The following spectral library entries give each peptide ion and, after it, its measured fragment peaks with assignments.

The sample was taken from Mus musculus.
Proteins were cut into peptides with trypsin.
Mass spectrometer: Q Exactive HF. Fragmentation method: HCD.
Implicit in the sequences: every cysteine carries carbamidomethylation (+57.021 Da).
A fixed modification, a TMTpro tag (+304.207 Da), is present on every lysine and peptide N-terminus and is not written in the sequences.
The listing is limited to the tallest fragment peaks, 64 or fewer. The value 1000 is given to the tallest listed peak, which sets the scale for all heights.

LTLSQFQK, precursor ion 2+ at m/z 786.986
120.0811 = 104 "immonium F"
159.0917 = 145
173.1499 = 48
179.1697 = 53
183.1494 = 100
187.0868 = 91
216.0981 = 69 "SQ internal"
230.1703 = 442
232.1772 = 85
233.1804 = 152
248.1940 = 83
304.2306 = 76
305.2144 = 610 "tag ion"
323.2247 = 71
363.1664 = 42 "SQF internal"
388.2880 = 221
390.3036 = 584 "a1+"
411.2025 = 141
418.2985 = 934 "b1+"
451.3200 = 1000 "y1+"
475.3204 = 137
491.3514 = 54 "a2+"
501.3357 = 164 "b2-H2O+"
519.3465 = 647 "b2+"
548.3725 = 88
561.3688 = 63 "y2-H2O+"
562.3522 = 202 "y2-NH3+"
564.4041 = 109
579.3791 = 272 "y2+"
588.4044 = 48
604.4355 = 107 "a3+"
605.3947 = 48
614.4199 = 155 "b3-H2O+"
632.4305 = 355 "b3+"
691.4679 = 57 "a4+"
701.4523 = 137 "b4-H2O+"
718.4794 = 41
719.4625 = 258 "b4+"
726.4475 = 382 "y3+"
736.4890 = 116
819.5262 = 76 "a5+"
829.5106 = 200 "b5-H2O+"
836.4961 = 46 "y4-H2O+"
837.4780 = 73 "y4-NH3+"
847.5216 = 299 "b5+"
854.5070 = 85 "y4+"
876.5116 = 55
941.5379 = 252 "y5+"
966.5946 = 83 "a6+"
994.5888 = 163 "b6+"
1011.6148 = 44
1054.6223 = 91 "y6+"
1122.6483 = 100 "b7+"
1140.6567 = 37
1155.6709 = 155 "y7+"
1268.7510 = 51
1394.8027 = 40
1399.8269 = 41
1400.8230 = 48
1411.8251 = 92
1412.8248 = 166
1415.8352 = 91
1416.8385 = 142
1417.8420 = 184
Assignment confidence: confident

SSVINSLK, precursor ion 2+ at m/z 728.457
120.0810 = 112
136.0619 = 71
136.0757 = 131
152.0569 = 63
173.1498 = 71
175.1191 = 198
195.1131 = 74
209.6530 = 85
212.1031 = 223
212.5724 = 239
229.1297 = 459
230.1704 = 574
233.1805 = 158
248.1938 = 115
301.4534 = 66
305.2144 = 522 "tag ion"
309.1559 = 71
322.2410 = 62
323.2251 = 280
323.6851 = 94
326.1822 = 672
348.2568 = 72
364.2515 = 80 "a1+"
376.2516 = 89
388.2880 = 268
392.2467 = 278 "b1+"
418.2978 = 85
424.2520 = 66
442.2739 = 80
446.7352 = 59
447.2890 = 76
451.2836 = 76 "a2+"
451.3201 = 1000 "y1+"
457.2116 = 86
461.2683 = 147 "b2-H2O+"
479.2786 = 422 "b2+"
509.3040 = 103
532.3422 = 71
550.3524 = 255 "a3+"
551.8486 = 96
560.3370 = 163 "b3-H2O+"
560.3734 = 73
564.4041 = 213 "y2+"
578.3474 = 608 "b3+"
597.2997 = 199
651.4366 = 236 "y3+"
691.4318 = 369 "b4+"
748.4534 = 62 "y4-NH3+"
765.4796 = 281 "y4+"
805.4748 = 278 "b5+"
847.4964 = 221
874.4960 = 103 "b6-H2O+"
878.5641 = 128 "y5+"
892.5073 = 204 "b6+"
987.5801 = 97 "b7-H2O+"
1005.5896 = 62 "b7+"
1017.6000 = 147
1102.6906 = 525
1226.7362 = 63
1283.7628 = 89
1298.7778 = 56
1299.7786 = 95
1300.7844 = 242
1301.7853 = 291
Assignment confidence: confident

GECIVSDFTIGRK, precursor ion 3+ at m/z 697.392
120.0811 = 369 "immonium F"
136.0759 = 124
175.1192 = 208
187.0716 = 100
226.1190 = 105
230.1705 = 702
232.1774 = 170
233.1807 = 235
248.1941 = 117
305.2145 = 866 "tag ion"
323.2250 = 449
362.2357 = 227 "b1+"
381.2128 = 124
388.2883 = 461
451.3202 = 1000 "y1+"
463.2841 = 119 "a2+"
491.2787 = 288 "b2+"
513.3254 = 638 "y6++"
560.3000 = 131
564.4051 = 172
573.8160 = 126
575.3300 = 110
590.3945 = 103 "y2-NH3+"
593.3414 = 297
623.3156 = 153 "a3+"
647.4164 = 415 "y3-NH3+"
651.3101 = 559 "b3+"
664.4431 = 146 "y3+"
730.1995 = 102
736.4009 = 165 "a4+"
760.4996 = 130 "y4-NH3+"
764.3941 = 616 "b4+"
777.5267 = 114 "y4+"
829.4315 = 222
853.5010 = 98
863.4631 = 279 "b5+"
865.5060 = 192
868.5164 = 142
869.5223 = 257
870.5251 = 493
878.5762 = 147 "y5+"
894.4689 = 98
950.4938 = 100 "b6+"
959.0106 = 102
965.5143 = 147
966.0159 = 211
967.5209 = 280
968.0222 = 476
1025.6438 = 460 "y6+"
1065.5222 = 359 "b7+"
1140.6694 = 120 "y7+"
1227.7024 = 431 "y8+"
1326.7699 = 238 "y9+"
1327.7743 = 263 "y9+ isotope"
1439.8508 = 105 "y10+"
1444.7595 = 97
1751.8616 = 97
1761.8894 = 133
1762.8987 = 176
1768.8879 = 179
1774.9023 = 97
1775.9120 = 223
1777.9104 = 326
1779.9207 = 420
Assignment confidence: confident

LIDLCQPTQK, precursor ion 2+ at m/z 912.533
120.0811 = 203
136.0620 = 133
136.0760 = 111
138.0551 = 273
152.0570 = 158
155.0815 = 84
167.0818 = 77
173.1499 = 81
175.1192 = 221
183.1496 = 69
201.1236 = 74
213.0875 = 62
226.1187 = 85 "QP internal"
227.1031 = 82
230.1704 = 467
232.1772 = 128
233.1804 = 207
248.1942 = 154
289.0966 = 56 "CQ internal"
301.4520 = 115
304.2307 = 63
305.2145 = 814 "tag ion"
322.2416 = 58
323.2253 = 260
348.2565 = 338
362.2354 = 69
376.2519 = 60
388.2878 = 323
390.3036 = 514 "a1+"
392.2467 = 60
404.2833 = 91
418.2986 = 1000 "b1+"
425.2383 = 68
433.2733 = 61
451.3202 = 965 "y1+"
457.2116 = 86
505.2936 = 86
531.3828 = 309 "b2+"
562.3524 = 139 "y2-NH3+"
572.2879 = 67
579.3783 = 202 "y2+"
582.3737 = 80
623.3608 = 60
646.4101 = 968 "b3+"
652.3623 = 88
680.4257 = 79 "y3+"
690.4110 = 66
716.4094 = 120
721.7797 = 82
734.4202 = 59
748.4179 = 71
759.4970 = 203 "b4+"
777.4799 = 794 "y4+"
828.5142 = 60
887.5257 = 93 "y5-H2O+"
888.5112 = 126 "y5-NH3+"
891.5296 = 111 "a5+"
919.5242 = 220 "b5+"
936.5504 = 114
956.5712 = 73
980.0195 = 55
1019.5841 = 62 "a6+"
1047.5853 = 234 "b6+"
1293.6781 = 56 "y8+"
Assignment confidence: confident